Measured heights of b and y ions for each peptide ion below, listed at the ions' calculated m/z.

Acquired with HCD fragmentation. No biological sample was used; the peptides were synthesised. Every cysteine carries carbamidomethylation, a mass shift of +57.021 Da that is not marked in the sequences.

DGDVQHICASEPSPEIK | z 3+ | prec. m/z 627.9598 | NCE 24
147.113 2 y1
173.056 6 b2
260.197 4 y2
288.083 16 b3
335.692 43 y6++
383.180 1 b7++
387.151 5 b4
400.213 1 y7++
463.195 10 b8++
486.292 7 y4
498.714 11 b9++
515.210 2 b5
542.230 10 b10++
559.263 4 y10++
573.324 3 y5
606.751 11 b11++
615.805 1 y11++
652.269 4 b6
670.377 100 y6
684.335 8 y12++
747.320 1 b14++
748.364 12 y13++
765.353 9 b7
797.898 15 y14++
799.420 9 y7
811.841 1 b15++
855.412 15 y15++
883.923 2 y16++
886.452 13 y8
925.383 7 b8
957.489 7 y9
996.420 11 b9
1083.452 6 b10
1117.519 3 y10
1212.495 10 b11

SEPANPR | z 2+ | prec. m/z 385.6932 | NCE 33
175.119 7 y1
217.082 16 b2
272.172 13 y2
277.656 51 y5++
386.215 23 y3
457.252 43 y4
554.305 100 y5

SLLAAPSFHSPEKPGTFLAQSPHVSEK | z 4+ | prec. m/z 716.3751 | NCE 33
147.113 17 y1
201.123 100 b2
276.155 3 y2
300.161 3 y5++
314.207 34 b3
348.687 3 y6++
363.187 29 y3
385.245 11 b4
456.233 6 y8++
456.282 3 b5
462.256 9 y4
599.315 9 y5
672.351 12 y12++
692.688 4 y19+++
696.367 28 y6
731.888 5 b14++
749.388 24 y14++
783.400 24 y7
803.073 54 y22+++
826.752 21 y23+++
850.431 19 y24+++
888.126 21 y25+++
911.458 20 y8
926.484 23 y17++
970.000 17 y18++
982.495 29 y9
1038.529 9 y19++
1095.579 11 y10
1204.106 6 y22++
1497.770 7 y14

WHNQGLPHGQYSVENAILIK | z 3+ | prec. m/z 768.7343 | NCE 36
147.113 56 y1
260.197 30 y2
324.146 100 b2
373.281 18 y3
438.188 6 b3
485.736 4 b8++
578.276 5 b10++
623.268 5 b5
736.353 29 b6
817.379 21 b14++
874.400 6 b15++
909.919 5 b16++
1149.651 5 y10

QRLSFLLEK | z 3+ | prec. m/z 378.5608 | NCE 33
147.113 100 y1
251.665 3 y4++
276.155 54 y2
285.167 29 b2
389.239 61 y3
398.251 14 b3
485.283 58 b4
502.324 30 y4
632.352 48 b5
649.392 4 y5
736.424 3 y6
745.436 6 b6

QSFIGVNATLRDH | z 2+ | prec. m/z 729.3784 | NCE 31
156.077 17 y1
216.098 27 b2
271.104 6 y2
363.166 41 b3
413.712 4 y7++
427.205 8 y3
463.246 3 y8++
476.250 7 b4
491.757 14 y9++
533.272 3 b5
540.289 8 y4
548.299 12 y10++
621.833 12 y11++
632.340 1 b6
641.337 17 y5
651.844 13 b12++
665.349 6 y12++
712.374 29 y6
826.417 59 y7
925.485 19 y8
982.506 100 y9
1095.591 28 y10
1187.653 2 b11
1242.659 13 y11
1302.680 5 b12
1329.691 3 y12

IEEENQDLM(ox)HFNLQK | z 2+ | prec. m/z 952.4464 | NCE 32
147.113 28 y1
243.134 100 b2
275.171 27 y2
372.177 35 b3
388.255 28 y3
501.219 15 b4
502.298 48 y4
615.262 13 b5
645.319 4 y10++
649.367 44 y5
702.340 17 y11++
743.321 13 b6
758.822 7 b12++
766.862 9 y12++
786.426 57 y6
815.364 5 b13++
831.383 19 y13++
858.348 14 b7
895.904 10 y14++
933.461 21 y7
971.432 4 b8
1046.545 23 y8
1161.572 28 y9
1255.526 7 b10
1289.631 11 y10
1402.594 6 b11
1403.674 17 y11
1516.637 12 b12
1532.716 6 y12
1629.721 6 b13
1661.759 4 y13
1757.780 3 b14

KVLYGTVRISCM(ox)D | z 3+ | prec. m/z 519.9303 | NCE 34
134.045 100 y1
228.171 34 b2
281.080 37 y2
331.697 1 b6++
341.255 25 b3
441.111 9 y3
459.282 30 b8++
504.318 11 b4
515.824 13 b9++
528.143 2 y4
559.340 49 b10++
561.340 8 b5
639.355 44 b11++
662.387 8 b6
712.873 4 b12++
715.344 2 y12++
797.328 2 y6
1054.466 2 y9

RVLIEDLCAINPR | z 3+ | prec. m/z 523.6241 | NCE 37
175.119 8 y1
241.676 1 b4++
250.153 1 y4++
256.177 2 b2
272.172 18 y2
306.197 1 b5++
363.711 1 b6++
365.687 2 y6++
369.261 11 b3
386.215 20 y3
420.253 1 b7++
482.345 19 b4
499.299 34 y4
570.336 52 y5
611.388 14 b5
726.414 100 b6
730.366 41 y6
839.499 13 b7
843.451 2 y7
958.477 2 y8
999.529 2 b8
1070.566 2 b9
1087.520 1 y9

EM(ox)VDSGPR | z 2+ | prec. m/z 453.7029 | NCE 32
175.119 7 y1
272.172 7 y2
277.085 13 b2
315.664 2 y6++
329.193 24 y3
416.225 81 y4
531.252 100 y5
630.321 100 y6

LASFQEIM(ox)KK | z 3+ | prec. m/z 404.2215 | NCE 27
147.113 25 y1
185.128 31 b2
275.208 8 y2
396.718 16 y6++
422.243 9 y3
470.252 30 y7++
513.768 96 y8++
535.327 9 y4
549.287 100 y9++
664.370 27 y5
792.428 36 y6

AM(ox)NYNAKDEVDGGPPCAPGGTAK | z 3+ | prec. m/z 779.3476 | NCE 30
147.113 6 y1
218.150 5 y2
219.080 15 b2
333.123 8 b3
429.711 12 y9++
478.237 100 y10++
496.186 5 b4
506.748 5 y11++
527.219 4 b9++
530.293 41 y6
601.330 9 y7
681.266 3 b6
691.288 4 b13++
761.361 15 y8
858.414 56 y9
920.928 6 y19++
955.467 28 y10
1059.481 10 y21++
1069.510 13 y12
1152.499 4 b10
1184.536 12 y13
1267.526 4 b11
1381.569 13 b13

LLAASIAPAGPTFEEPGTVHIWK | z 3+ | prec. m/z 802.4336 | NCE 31
147.113 13 y1
227.175 100 b2
298.213 65 b3
333.192 42 y2
369.250 14 b4
446.276 12 y3
456.282 18 b5
469.266 19 y8++
569.366 9 b6
583.335 25 y4
640.403 6 b7
682.404 3 y5
770.893 10 y13++
799.404 12 y14++
834.923 3 y15++
840.473 7 y7
883.449 63 y16++
918.968 23 y17++
937.525 55 y8
975.510 5 y18++
1066.568 13 y9
1195.611 10 y10
1342.679 6 y11
1540.779 4 y13
1597.801 7 y14
1765.891 5 y16